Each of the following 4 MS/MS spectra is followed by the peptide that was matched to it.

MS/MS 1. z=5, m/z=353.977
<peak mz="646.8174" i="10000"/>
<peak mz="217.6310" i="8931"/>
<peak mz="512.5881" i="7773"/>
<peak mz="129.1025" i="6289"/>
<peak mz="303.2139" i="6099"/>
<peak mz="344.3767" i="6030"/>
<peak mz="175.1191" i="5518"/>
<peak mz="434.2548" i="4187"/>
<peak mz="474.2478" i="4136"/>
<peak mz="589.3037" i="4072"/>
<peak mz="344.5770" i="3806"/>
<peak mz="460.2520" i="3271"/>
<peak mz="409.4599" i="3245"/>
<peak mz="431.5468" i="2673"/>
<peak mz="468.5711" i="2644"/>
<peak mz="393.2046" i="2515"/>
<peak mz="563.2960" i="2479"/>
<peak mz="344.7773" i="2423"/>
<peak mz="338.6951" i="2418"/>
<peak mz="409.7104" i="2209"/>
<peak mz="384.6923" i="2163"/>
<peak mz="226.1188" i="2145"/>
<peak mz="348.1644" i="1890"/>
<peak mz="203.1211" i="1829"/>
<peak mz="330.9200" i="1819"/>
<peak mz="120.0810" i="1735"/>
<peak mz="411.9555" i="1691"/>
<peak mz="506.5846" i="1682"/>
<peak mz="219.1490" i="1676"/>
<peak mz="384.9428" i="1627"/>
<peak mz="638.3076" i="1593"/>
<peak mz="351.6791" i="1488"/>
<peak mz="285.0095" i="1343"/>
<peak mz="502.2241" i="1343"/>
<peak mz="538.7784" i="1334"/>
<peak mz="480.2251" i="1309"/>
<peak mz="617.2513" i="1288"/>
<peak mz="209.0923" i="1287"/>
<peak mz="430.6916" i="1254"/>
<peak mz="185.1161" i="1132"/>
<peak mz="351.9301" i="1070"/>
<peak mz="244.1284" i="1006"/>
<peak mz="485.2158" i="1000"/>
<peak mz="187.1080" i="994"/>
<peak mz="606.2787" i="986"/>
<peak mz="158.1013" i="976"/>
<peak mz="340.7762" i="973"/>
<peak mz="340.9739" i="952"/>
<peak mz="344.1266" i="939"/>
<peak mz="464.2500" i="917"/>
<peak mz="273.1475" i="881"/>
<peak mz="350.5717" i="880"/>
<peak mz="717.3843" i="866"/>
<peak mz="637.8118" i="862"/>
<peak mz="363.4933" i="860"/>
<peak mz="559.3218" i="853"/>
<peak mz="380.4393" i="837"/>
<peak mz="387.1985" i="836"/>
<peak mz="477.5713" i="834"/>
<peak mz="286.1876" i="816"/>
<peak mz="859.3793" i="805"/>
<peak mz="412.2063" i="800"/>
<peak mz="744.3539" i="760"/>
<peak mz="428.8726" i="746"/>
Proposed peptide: MVDKDTERDIEMKR, probability 99%
Molecular formula: C71H124N22O26S2
Fragment annotation:
<peak mz="646.8174" i="10000"/> y10 2+
<peak mz="217.6310" i="8931"/> y3 2+
<peak mz="512.5881" i="7773"/> y12 3+
<peak mz="129.1025" i="6289"/> ?
<peak mz="303.2139" i="6099"/> y2
<peak mz="344.3767" i="6030"/> ?
<peak mz="175.1191" i="5518"/> y1
<peak mz="434.2548" i="4187"/> y3
<peak mz="474.2478" i="4136"/> y11 3+
<peak mz="589.3037" i="4072"/> y9 2+
<peak mz="344.5770" i="3806"/> ?
<peak mz="460.2520" i="3271"/> ?
<peak mz="409.4599" i="3245"/> ?
<peak mz="431.5468" i="2673"/> y10 3+
<peak mz="468.5711" i="2644"/> ?
<peak mz="393.2046" i="2515"/> y9 3+
<peak mz="563.2960" i="2479"/> y4
<peak mz="344.7773" i="2423"/> ?
<peak mz="338.6951" i="2418"/> y5 2+
<peak mz="409.7104" i="2209"/> ?
<peak mz="384.6923" i="2163"/> ?
<peak mz="226.1188" i="2145"/> ?
<peak mz="348.1644" i="1890"/> ?
<peak mz="203.1211" i="1829"/> a2
<peak mz="330.9200" i="1819"/> ?
<peak mz="120.0810" i="1735"/> ?
<peak mz="411.9555" i="1691"/> ?
<peak mz="506.5846" i="1682"/> ?
<peak mz="219.1490" i="1676"/> ?
<peak mz="384.9428" i="1627"/> ?
<peak mz="638.3076" i="1593"/> y10-NH3 2+
<peak mz="351.6791" i="1488"/> ?
<peak mz="285.0095" i="1343"/> ?
<peak mz="502.2241" i="1343"/> internal-DTER
<peak mz="538.7784" i="1334"/> y8 2+
<peak mz="480.2251" i="1309"/> ?
<peak mz="617.2513" i="1288"/> ?
<peak mz="209.0923" i="1287"/> ?
<peak mz="430.6916" i="1254"/> ?
<peak mz="185.1161" i="1132"/> ?
<peak mz="351.9301" i="1070"/> ?
<peak mz="244.1284" i="1006"/> internal-DK
<peak mz="485.2158" i="1000"/> ?
<peak mz="187.1080" i="994"/> ?
<peak mz="606.2787" i="986"/> ?
<peak mz="158.1013" i="976"/> ?
<peak mz="340.7762" i="973"/> ?
<peak mz="340.9739" i="952"/> ?
<peak mz="344.1266" i="939"/> ?
<peak mz="464.2500" i="917"/> ?
<peak mz="273.1475" i="881"/> y4-H2O 2+
<peak mz="350.5717" i="880"/> precursor-NH3 5+
<peak mz="717.3843" i="866"/> ?
<peak mz="637.8118" i="862"/> y10-H2O 2+
<peak mz="363.4933" i="860"/> ?
<peak mz="559.3218" i="853"/> ?
<peak mz="380.4393" i="837"/> ?
<peak mz="387.1985" i="836"/> y6-H2O 2+
<peak mz="477.5713" i="834"/> ?
<peak mz="286.1876" i="816"/> y2-NH3
<peak mz="859.3793" i="805"/> ?
<peak mz="412.2063" i="800"/> ?
<peak mz="744.3539" i="760"/> ?
<peak mz="428.8726" i="746"/> ?

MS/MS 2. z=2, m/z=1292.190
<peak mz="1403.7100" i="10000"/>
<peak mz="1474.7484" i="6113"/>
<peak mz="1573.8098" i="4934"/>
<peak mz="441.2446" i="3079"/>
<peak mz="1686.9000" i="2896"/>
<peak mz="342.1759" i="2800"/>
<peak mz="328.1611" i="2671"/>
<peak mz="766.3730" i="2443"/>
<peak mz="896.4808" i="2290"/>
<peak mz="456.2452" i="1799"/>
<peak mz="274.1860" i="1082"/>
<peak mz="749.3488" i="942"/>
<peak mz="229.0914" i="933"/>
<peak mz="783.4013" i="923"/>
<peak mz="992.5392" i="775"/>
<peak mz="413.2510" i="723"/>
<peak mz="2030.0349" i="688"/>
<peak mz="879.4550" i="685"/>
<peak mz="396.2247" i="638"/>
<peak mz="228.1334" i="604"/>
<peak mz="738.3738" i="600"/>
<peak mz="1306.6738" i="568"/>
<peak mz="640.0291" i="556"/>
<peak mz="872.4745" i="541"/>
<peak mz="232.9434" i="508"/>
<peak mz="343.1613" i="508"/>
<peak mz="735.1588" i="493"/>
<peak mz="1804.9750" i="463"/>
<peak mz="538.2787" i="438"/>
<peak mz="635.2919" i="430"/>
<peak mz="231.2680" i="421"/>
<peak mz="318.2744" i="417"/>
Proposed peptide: INNVIDNLIVAPGTFEVQIEEVR isolated at M+1, probability 90%
Molecular formula: C115H188N30O37
Organism: Homo sapiens
Fragment annotation:
<peak mz="1403.7100" i="10000"/> y12
<peak mz="1474.7484" i="6113"/> y13
<peak mz="1573.8098" i="4934"/> y14
<peak mz="441.2446" i="3079"/> b4
<peak mz="1686.9000" i="2896"/> y15
<peak mz="342.1759" i="2800"/> b3
<peak mz="328.1611" i="2671"/> internal-NNV
<peak mz="766.3730" i="2443"/> b7-NH3
<peak mz="896.4808" i="2290"/> b8
<peak mz="456.2452" i="1799"/> internal-IDNL
<peak mz="274.1860" i="1082"/> y2
<peak mz="749.3488" i="942"/> ?
<peak mz="229.0914" i="933"/> internal-NN
<peak mz="783.4013" i="923"/> b7
<peak mz="992.5392" i="775"/> b9-NH3
<peak mz="413.2510" i="723"/> a4
<peak mz="2030.0349" i="688"/> ?
<peak mz="879.4550" i="685"/> b8-NH3
<peak mz="396.2247" i="638"/> ?
<peak mz="228.1334" i="604"/> b2
<peak mz="738.3738" i="600"/> ?
<peak mz="1306.6738" i="568"/> ?
<peak mz="640.0291" i="556"/> ?
<peak mz="872.4745" i="541"/> y7
<peak mz="232.9434" i="508"/> ?
<peak mz="343.1613" i="508"/> internal-IDN
<peak mz="735.1588" i="493"/> ?
<peak mz="1804.9750" i="463"/> ?
<peak mz="538.2787" i="438"/> ?
<peak mz="635.2919" i="430"/> ?
<peak mz="231.2680" i="421"/> ?
<peak mz="318.2744" i="417"/> ?

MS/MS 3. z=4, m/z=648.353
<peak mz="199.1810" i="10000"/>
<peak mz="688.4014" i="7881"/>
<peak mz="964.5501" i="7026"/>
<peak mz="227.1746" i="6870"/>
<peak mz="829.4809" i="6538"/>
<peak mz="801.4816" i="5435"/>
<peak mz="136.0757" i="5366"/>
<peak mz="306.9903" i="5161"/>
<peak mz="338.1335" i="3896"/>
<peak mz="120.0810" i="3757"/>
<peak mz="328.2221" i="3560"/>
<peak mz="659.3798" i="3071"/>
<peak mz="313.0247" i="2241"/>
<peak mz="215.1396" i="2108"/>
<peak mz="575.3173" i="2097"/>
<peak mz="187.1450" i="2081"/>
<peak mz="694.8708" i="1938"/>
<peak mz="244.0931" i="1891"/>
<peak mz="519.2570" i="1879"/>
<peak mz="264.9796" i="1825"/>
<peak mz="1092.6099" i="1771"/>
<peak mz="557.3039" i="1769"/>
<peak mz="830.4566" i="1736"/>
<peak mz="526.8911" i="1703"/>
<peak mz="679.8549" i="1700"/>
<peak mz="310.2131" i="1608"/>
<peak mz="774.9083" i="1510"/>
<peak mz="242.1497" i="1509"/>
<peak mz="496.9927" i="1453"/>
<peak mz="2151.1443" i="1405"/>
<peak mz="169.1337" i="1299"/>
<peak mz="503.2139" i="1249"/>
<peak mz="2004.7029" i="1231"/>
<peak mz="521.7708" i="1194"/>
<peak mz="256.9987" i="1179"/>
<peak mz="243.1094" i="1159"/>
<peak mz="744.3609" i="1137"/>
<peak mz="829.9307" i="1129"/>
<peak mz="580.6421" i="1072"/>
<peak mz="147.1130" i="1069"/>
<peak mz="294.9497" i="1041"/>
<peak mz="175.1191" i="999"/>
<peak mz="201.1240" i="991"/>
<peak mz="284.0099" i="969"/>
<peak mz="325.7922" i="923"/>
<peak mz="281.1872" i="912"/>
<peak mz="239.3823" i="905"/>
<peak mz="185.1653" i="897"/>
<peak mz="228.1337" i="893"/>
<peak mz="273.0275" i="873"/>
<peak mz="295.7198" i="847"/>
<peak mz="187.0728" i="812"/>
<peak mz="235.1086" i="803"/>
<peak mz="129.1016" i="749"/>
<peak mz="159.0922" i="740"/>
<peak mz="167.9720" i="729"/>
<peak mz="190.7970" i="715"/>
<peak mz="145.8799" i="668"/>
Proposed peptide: IITITGTQDQIQNAQYLLQNSVK isolated at M+1, probability 90%
Molecular formula: C113H189N31O38
Organism: Homo sapiens
Fragment annotation:
<peak mz="199.1810" i="10000"/> a2
<peak mz="688.4014" i="7881"/> y6
<peak mz="964.5501" i="7026"/> y8
<peak mz="227.1746" i="6870"/> b2
<peak mz="829.4809" i="6538"/> ?
<peak mz="801.4816" i="5435"/> y7
<peak mz="136.0757" i="5366"/> immonium Y
<peak mz="306.9903" i="5161"/> ?
<peak mz="338.1335" i="3896"/> ?
<peak mz="120.0810" i="3757"/> ?
<peak mz="328.2221" i="3560"/> b3
<peak mz="659.3798" i="3071"/> ?
<peak mz="313.0247" i="2241"/> ?
<peak mz="215.1396" i="2108"/> internal-IT
<peak mz="575.3173" i="2097"/> y5
<peak mz="187.1450" i="2081"/> internal-IT-CO
<peak mz="694.8708" i="1938"/> y12-NH3 2+
<peak mz="244.0931" i="1891"/> internal-QD
<peak mz="519.2570" i="1879"/> ?
<peak mz="264.9796" i="1825"/> ?
<peak mz="1092.6099" i="1771"/> y9
<peak mz="557.3039" i="1769"/> y5-H2O
<peak mz="830.4566" i="1736"/> ?
<peak mz="526.8911" i="1703"/> ?
<peak mz="679.8549" i="1700"/> ?
<peak mz="310.2131" i="1608"/> b3-H2O
<peak mz="774.9083" i="1510"/> ?
<peak mz="242.1497" i="1509"/> internal-QI
<peak mz="496.9927" i="1453"/> ?
<peak mz="2151.1443" i="1405"/> ?
<peak mz="169.1337" i="1299"/> ?
<peak mz="503.2139" i="1249"/> ?
<peak mz="2004.7029" i="1231"/> ?
<peak mz="521.7708" i="1194"/> ?
<peak mz="256.9987" i="1179"/> ?
<peak mz="243.1094" i="1159"/> internal-QN
<peak mz="744.3609" i="1137"/> ?
<peak mz="829.9307" i="1129"/> ?
<peak mz="580.6421" i="1072"/> ?
<peak mz="147.1130" i="1069"/> y1
<peak mz="294.9497" i="1041"/> ?
<peak mz="175.1191" i="999"/> ?
<peak mz="201.1240" i="991"/> ?
<peak mz="284.0099" i="969"/> ?
<peak mz="325.7922" i="923"/> ?
<peak mz="281.1872" i="912"/> ?
<peak mz="239.3823" i="905"/> ?
<peak mz="185.1653" i="897"/> ?
<peak mz="228.1337" i="893"/> ?
<peak mz="273.0275" i="873"/> ?
<peak mz="295.7198" i="847"/> ?
<peak mz="187.0728" i="812"/> ?
<peak mz="235.1086" i="803"/> ?
<peak mz="129.1016" i="749"/> y1-H2O
<peak mz="159.0922" i="740"/> ?
<peak mz="167.9720" i="729"/> ?
<peak mz="190.7970" i="715"/> ?
<peak mz="145.8799" i="668"/> ?

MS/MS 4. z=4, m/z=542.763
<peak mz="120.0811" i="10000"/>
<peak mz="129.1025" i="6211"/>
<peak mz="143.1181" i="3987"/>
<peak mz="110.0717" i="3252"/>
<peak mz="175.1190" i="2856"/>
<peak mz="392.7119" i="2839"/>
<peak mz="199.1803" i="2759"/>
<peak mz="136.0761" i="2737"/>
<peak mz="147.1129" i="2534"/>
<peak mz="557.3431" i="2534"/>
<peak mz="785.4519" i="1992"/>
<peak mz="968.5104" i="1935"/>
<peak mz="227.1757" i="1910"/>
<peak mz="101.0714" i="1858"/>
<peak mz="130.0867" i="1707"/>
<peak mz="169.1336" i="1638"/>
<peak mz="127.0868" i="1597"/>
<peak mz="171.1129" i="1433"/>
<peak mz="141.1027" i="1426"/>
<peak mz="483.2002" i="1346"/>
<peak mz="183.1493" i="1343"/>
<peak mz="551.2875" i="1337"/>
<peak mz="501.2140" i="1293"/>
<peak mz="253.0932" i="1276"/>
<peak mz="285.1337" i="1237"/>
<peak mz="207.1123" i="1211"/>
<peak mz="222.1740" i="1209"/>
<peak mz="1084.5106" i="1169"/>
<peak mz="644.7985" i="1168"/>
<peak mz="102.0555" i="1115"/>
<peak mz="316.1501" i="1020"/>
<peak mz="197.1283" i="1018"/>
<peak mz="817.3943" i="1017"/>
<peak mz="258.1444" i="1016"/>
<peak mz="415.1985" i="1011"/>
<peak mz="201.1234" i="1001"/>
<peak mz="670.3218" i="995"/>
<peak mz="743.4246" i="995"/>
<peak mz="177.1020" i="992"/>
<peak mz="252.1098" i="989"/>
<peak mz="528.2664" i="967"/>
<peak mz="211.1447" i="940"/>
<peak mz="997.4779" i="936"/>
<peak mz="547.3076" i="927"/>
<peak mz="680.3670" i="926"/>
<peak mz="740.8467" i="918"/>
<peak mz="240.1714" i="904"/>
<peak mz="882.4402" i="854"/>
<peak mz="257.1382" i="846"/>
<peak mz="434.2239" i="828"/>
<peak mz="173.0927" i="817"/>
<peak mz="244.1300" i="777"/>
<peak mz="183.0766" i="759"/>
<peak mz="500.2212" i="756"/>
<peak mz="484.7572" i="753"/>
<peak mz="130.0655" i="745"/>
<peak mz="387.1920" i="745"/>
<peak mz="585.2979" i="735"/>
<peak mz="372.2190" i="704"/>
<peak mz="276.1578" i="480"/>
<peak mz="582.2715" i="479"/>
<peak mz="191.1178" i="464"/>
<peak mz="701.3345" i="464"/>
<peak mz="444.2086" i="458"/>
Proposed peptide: N(deam)HFTVAQAEDFDKLFQEK, probability 90%
Molecular formula: C98H142N24O32
Organism: Homo sapiens
Fragment annotation:
<peak mz="120.0811" i="10000"/> immonium F
<peak mz="129.1025" i="6211"/> y1-H2O
<peak mz="143.1181" i="3987"/> ?
<peak mz="110.0717" i="3252"/> immonium H
<peak mz="175.1190" i="2856"/> ?
<peak mz="392.7119" i="2839"/> ?
<peak mz="199.1803" i="2759"/> ?
<peak mz="136.0761" i="2737"/> ?
<peak mz="147.1129" i="2534"/> y1
<peak mz="557.3431" i="2534"/> ?
<peak mz="785.4519" i="1992"/> ?
<peak mz="968.5104" i="1935"/> ?
<peak mz="227.1757" i="1910"/> ?
<peak mz="101.0714" i="1858"/> immonium Q
<peak mz="130.0867" i="1707"/> y1-NH3
<peak mz="169.1336" i="1638"/> ?
<peak mz="127.0868" i="1597"/> ?
<peak mz="171.1129" i="1433"/> ?
<peak mz="141.1027" i="1426"/> ?
<peak mz="483.2002" i="1346"/> b4-H2O
<peak mz="183.1493" i="1343"/> ?
<peak mz="551.2875" i="1337"/> y4
<peak mz="501.2140" i="1293"/> b4
<peak mz="253.0932" i="1276"/> b2
<peak mz="285.1337" i="1237"/> ?
<peak mz="207.1123" i="1211"/> ?
<peak mz="222.1740" i="1209"/> ?
<peak mz="1084.5106" i="1169"/> ?
<peak mz="644.7985" i="1168"/> ?
<peak mz="102.0555" i="1115"/> immonium E
<peak mz="316.1501" i="1020"/> ?
<peak mz="197.1283" i="1018"/> ?
<peak mz="817.3943" i="1017"/> ?
<peak mz="258.1444" i="1016"/> y2-H2O
<peak mz="415.1985" i="1011"/> ?
<peak mz="201.1234" i="1001"/> ?
<peak mz="670.3218" i="995"/> ?
<peak mz="743.4246" i="995"/> ?
<peak mz="177.1020" i="992"/> ?
<peak mz="252.1098" i="989"/> ?
<peak mz="528.2664" i="967"/> ?
<peak mz="211.1447" i="940"/> ?
<peak mz="997.4779" i="936"/> ?
<peak mz="547.3076" i="927"/> ?
<peak mz="680.3670" i="926"/> ?
<peak mz="740.8467" i="918"/> y12-NH3 2+
<peak mz="240.1714" i="904"/> ?
<peak mz="882.4402" i="854"/> ?
<peak mz="257.1382" i="846"/> ?
<peak mz="434.2239" i="828"/> ?
<peak mz="173.0927" i="817"/> ?
<peak mz="244.1300" i="777"/> ?
<peak mz="183.0766" i="759"/> ?
<peak mz="500.2212" i="756"/> b9 2+
<peak mz="484.7572" i="753"/> ?
<peak mz="130.0655" i="745"/> y2-NH3 2+
<peak mz="387.1920" i="745"/> y3-NH3
<peak mz="585.2979" i="735"/> y9 2+
<peak mz="372.2190" i="704"/> ?
<peak mz="276.1578" i="480"/> y2
<peak mz="582.2715" i="479"/> b5-H2O
<peak mz="191.1178" i="464"/> ?
<peak mz="701.3345" i="464"/> ?
<peak mz="444.2086" i="458"/> ?

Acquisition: The sample originates from Homo sapiens. Protein digestion was performed with trypsin. Fragmentation was carried out by HCD.